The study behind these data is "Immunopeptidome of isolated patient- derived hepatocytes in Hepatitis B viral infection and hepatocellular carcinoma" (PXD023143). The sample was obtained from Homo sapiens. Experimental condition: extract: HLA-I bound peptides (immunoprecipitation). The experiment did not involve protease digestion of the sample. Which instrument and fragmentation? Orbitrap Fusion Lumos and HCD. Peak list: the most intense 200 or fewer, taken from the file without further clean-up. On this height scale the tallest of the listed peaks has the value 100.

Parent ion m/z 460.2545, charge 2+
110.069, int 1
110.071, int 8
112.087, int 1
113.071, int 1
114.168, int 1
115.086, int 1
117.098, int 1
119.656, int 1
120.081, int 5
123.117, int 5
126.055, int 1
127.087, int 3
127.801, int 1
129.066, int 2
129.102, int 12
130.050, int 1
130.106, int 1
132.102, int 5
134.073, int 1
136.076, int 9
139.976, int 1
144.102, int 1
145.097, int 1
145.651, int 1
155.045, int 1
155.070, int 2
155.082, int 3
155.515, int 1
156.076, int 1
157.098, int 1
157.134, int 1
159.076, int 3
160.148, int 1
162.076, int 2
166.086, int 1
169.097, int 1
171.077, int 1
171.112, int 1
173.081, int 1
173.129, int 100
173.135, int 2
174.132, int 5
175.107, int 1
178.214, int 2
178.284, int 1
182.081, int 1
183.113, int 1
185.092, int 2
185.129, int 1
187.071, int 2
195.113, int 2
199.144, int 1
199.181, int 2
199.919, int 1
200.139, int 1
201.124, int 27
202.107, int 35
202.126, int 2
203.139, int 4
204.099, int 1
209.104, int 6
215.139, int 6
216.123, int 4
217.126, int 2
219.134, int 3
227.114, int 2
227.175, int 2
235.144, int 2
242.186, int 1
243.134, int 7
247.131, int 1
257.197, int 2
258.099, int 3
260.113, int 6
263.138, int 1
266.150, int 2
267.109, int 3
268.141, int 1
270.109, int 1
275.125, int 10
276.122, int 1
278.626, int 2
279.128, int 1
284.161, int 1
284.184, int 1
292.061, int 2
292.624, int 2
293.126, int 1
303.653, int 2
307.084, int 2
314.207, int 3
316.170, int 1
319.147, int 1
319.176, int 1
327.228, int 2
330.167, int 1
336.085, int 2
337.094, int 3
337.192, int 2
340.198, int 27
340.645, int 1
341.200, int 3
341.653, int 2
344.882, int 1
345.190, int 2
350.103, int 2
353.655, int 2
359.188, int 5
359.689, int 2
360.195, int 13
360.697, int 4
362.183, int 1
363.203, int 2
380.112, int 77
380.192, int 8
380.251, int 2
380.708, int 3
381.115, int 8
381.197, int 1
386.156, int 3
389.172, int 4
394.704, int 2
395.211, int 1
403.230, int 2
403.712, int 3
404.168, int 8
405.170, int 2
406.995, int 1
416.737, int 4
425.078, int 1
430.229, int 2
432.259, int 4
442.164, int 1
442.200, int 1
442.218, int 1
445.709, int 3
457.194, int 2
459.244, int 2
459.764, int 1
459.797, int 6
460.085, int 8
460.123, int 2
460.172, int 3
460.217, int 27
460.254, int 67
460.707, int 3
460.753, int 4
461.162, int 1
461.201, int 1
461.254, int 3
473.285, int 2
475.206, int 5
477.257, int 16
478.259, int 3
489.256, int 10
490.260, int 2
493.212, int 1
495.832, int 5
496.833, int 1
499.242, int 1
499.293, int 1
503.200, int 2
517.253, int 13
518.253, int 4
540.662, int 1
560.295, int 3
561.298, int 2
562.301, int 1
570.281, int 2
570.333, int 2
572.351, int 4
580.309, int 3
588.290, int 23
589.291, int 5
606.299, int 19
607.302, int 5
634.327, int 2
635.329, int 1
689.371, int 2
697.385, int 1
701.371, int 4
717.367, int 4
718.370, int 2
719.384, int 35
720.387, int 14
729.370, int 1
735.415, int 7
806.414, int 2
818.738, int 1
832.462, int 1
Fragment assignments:
132.102,y1
203.139,y2
340.198,y3
477.257,y4
606.299,y5
303.653,y5++
719.384,y6
360.195,y6++
832.462,y7
416.737,y7++
201.124,b2
314.207,b3
580.309,b5
717.367,b6
359.188,b6++
394.704,b7++
185.129,y2-H2O
459.244,y4-H2O
588.290,y5-H2O
701.371,y6-H2O
183.113,b2-H2O
173.129,a2
689.371,a6
460.254,precursor++
199.181,LL-CO internal
209.104,HA internal
215.139,LE-CO internal
227.175,LL internal
243.134,LE internal
247.131,HH-CO internal
267.109,EH internal
275.125,HH internal
362.183,LEH-H2O internal
380.192,LEH internal
386.156,EHH-H2O internal
404.168,EHH internal
475.206,EHHA internal
517.253,LEHH internal
110.071,H immonium
174.132,a2 isotope
202.126,b2 isotope
341.200,y3 isotope
359.689,b6++ isotope
360.697,y6++ isotope
405.170,EHH internal isotope
460.753,precursor++ isotope
461.254,precursor++ 2nd isotope
478.259,y4 isotope
518.253,LEHH internal isotope
589.291,y5-H2O isotope
607.302,y5 isotope
718.370,b6 isotope
720.387,y6 isotope
Suggested sequence: SLLEHHAL
Chance of being right: 99%
Mods: none | Calculated monoisotopic mass: 918.4923 Da | Precursor mass error: +2.3 ppm | Matched intensity: 55% | Cleavages seen: 7 of 7 | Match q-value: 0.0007 | Source protein: Coiled-coil domain-containing protein 22 (CCDC22, O60826) | Protein positions: 205-212 | Species: Homo sapiens